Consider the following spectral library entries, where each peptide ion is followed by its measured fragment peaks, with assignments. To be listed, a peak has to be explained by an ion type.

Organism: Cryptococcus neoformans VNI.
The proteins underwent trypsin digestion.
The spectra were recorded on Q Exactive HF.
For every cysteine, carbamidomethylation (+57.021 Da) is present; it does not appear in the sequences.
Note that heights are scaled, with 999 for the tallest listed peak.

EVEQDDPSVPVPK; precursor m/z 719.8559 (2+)
70.0658, 70 (imm(P))
72.0814, 121 (imm(V))
84.0449, 49 (imm(E-H2O))
84.0814, 60 (imm(K-NH3))
101.0713, 92 (imm(Q))
101.1079, 20 (imm(K))
102.0553, 150 (a1+)
129.1023, 105 (y1-H2O+)
147.1127, 107 (y1+)
201.1232, 405 (a2+)
211.1075, 240 (b2-H2O+)
226.1543, 89 (y2-H2O+)
229.1182, 301 (b2+)
240.0976, 189 (int. EQ-H2O)
244.0927, 54 (int. QD)
244.1653, 999 (y2+)
258.1079, 157 (int. EQ)
266.1485, 26 (int. PSV-H2O)
284.1602, 34 (int. PSV)
340.1495, 136 (b3-H2O+)
343.2334, 33 (y3+)
355.1240, 79 (int. EQD-H2O)
357.1757, 67 (int. VEQ)
358.1601, 95 (b3+)
359.1194, 86 (int. QDD)
362.2237, 39 (y7++)
373.1347, 37 (int. EQD)
440.2861, 893 (y4+)
468.2086, 61 (b4-H2O+)
480.2797, 46 (int. PSVPV)
488.1618, 65 (int. EQDD)
539.3557, 30 (y5+)
541.2782, 52 (y10++)
583.2365, 38 (b5-H2O+)
597.2899, 25 (y11-NH3++)
601.2450, 33 (b5+)
605.8013, 27 (y11++)
626.3880, 37 (y6+)
698.2642, 41 (b6-H2O+)
716.2721, 30 (b6+)
723.4395, 350 (y7+)
838.4617, 53 (y8+)
953.4935, 31 (y9+)
Match probability: 0.99

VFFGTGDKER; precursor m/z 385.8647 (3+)
72.0815, 999 (imm(V))
74.0609, 27 (imm(T))
84.0815, 24 (imm(K-NH3))
120.0812, 843 (imm(F))
131.0819, 17 (int. GT-CO)
159.0765, 17 (int. GT)
175.1194, 61 (y1+)
177.1027, 27 (int. FG-CO)
205.0974, 64 (int. FG)
219.1495, 403 (a2+)
247.1444, 95 (b2+)
267.1494, 162 (int. FF-CO)
295.1442, 52 (int. FF)
302.6566, 13 (y5++)
304.1631, 11 (y2+)
344.1748, 21 (y6-H2O++)
352.1665, 12 (int. FFG)
353.1803, 38 (y6++)
372.6854, 31 (y7-H2O++)
381.6910, 98 (y7++)
432.2572, 66 (y3+)
446.2200, 51 (y8-H2O++)
455.2250, 193 (y8++)
528.7596, 105 (y9++)
547.2841, 19 (y4+)
604.3058, 84 (y5+)
705.3533, 36 (y6+)
762.3744, 98 (y7+)
Match probability: 0.99

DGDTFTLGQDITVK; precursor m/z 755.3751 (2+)
72.0814, 490 (imm(V))
74.0607, 76 (imm(T))
84.0449, 64 (imm(Q-NH3))
84.0813, 58 (imm(K-NH3))
86.0970, 999 (imm(L/I))
88.0398, 35 (a1+)
101.0714, 120 (imm(Q))
120.0809, 196 (imm(F))
129.1024, 175 (y1-H2O+)
130.0863, 86 (y1-NH3+)
143.1178, 44 (int. LG-CO)
147.1129, 372 (y1+)
171.1128, 39 (int. LG)
173.0555, 81 (b2+)
187.1439, 152 (int. TL-CO)
201.1234, 86 (int. TV)
215.1389, 128 (int. TL)
217.0820, 124 (int. DT)
221.1287, 67 (int. TF-CO)
229.1183, 82 (int. DI)
246.1810, 63 (y2+)
249.1233, 76 (int. TF)
270.0709, 35 (b3-H2O+)
274.1024, 54 (int. GDT)
288.0827, 197 (b3+)
347.2278, 220 (y3+)
371.1197, 136 (b4-H2O+)
389.1298, 314 (b4+)
518.1880, 161 (b5-H2O+)
536.1996, 93 (b5+)
619.2380, 85 (b6-H2O+)
637.2463, 41 (b6+)
703.4000, 48 (y6+)
732.3178, 65 (b7-H2O+)
760.4207, 307 (y7+)
974.5482, 79 (y9+)
Match probability: 0.99